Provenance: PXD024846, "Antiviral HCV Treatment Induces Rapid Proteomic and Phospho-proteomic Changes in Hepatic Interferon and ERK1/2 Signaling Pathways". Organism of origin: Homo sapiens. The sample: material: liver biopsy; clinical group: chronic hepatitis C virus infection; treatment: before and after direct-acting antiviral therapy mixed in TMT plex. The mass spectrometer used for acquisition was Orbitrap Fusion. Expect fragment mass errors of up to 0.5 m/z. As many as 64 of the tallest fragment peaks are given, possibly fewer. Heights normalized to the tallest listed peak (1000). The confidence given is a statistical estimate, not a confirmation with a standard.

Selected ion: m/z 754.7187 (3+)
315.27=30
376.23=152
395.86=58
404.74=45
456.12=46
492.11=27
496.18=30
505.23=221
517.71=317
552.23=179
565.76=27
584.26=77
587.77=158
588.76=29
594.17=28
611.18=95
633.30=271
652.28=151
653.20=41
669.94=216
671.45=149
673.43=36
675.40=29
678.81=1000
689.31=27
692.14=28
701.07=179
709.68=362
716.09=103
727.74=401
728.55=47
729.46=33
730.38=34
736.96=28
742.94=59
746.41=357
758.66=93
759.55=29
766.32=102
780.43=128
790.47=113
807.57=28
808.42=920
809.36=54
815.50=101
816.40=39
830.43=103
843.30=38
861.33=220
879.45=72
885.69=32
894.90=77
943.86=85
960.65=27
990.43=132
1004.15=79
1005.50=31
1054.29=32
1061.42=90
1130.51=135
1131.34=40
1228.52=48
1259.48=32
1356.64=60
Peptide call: (+229.16)-LIQSHPES(+79.97)AEDLQEK(+229.16) (confidence 0.99)
PTMs: a TMT 6/10/11-plex tag on the N-terminus, phosphorylation on S8 and a TMT 6/10/11-plex tag on K15
Chemical formula: C89[13C]8H159N22[15N]2O35P
Monoisotopic mass: 2261.1346 Da
Precursor mass error: -0.2 ppm
Share of listed intensity explained: 82%
Cleavages seen: 11 of 14
Neutral mass: 2261.134 Da
Residues whose order the peaks leave open: L1-Q3, P6-E7
Fragment matches:
315.27: a1
376.23: y1
404.74: b5^2
505.23: y2
517.71: b7^2
552.23: b8-H3PO4^2
565.76: y8-H3PO4^2
584.26: b3
587.77: b9-H3PO4^2
633.30: y3
652.28: b10-H3PO4^2
671.45: b4
678.81: y10-H3PO4^2
701.07: b10^2
709.68: b11-H3PO4^2
727.74: y10^2
746.41: y4
758.66: b11^2
766.32: b12-H3PO4^2
780.43: a5
790.47: b5-H2O
808.42: b5
809.36: b5 isotope
815.50: b12^2
830.43: b13-H3PO4^2
861.33: y5
879.45: b13^2
943.86: b14^2
990.43: y6
1061.42: y7
1130.51: y8-H3PO4
1131.34: y8-H3PO4 isotope
1228.52: y8
1259.48: y9-H3PO4
1356.64: y10-H3PO4